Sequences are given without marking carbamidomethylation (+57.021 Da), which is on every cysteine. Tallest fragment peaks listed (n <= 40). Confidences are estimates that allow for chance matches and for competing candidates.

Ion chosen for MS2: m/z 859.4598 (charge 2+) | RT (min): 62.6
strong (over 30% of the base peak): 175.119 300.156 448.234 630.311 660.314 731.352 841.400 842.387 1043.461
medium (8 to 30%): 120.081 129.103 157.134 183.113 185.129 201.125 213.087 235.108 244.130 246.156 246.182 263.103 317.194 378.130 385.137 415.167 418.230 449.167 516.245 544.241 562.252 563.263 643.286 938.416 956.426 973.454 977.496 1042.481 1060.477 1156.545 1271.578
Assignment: KDPSLSLYAIPDGDVK (0.90)
Modified residues: none
Elemental formula: C77H124N18O26
Monoisotopic mass: 1716.8934 Da
Precursor mass error: +6.8 ppm
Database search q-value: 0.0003
Marked peaks: {"y6": 630.311, "y1-18": 129.103, "y2": 246.182, "y4": 418.230, "y9": 977.496, "b2": 244.130}

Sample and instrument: The digest was prepared with trypsin. Instrument: Q Exactive HF; fragmentation: HCD.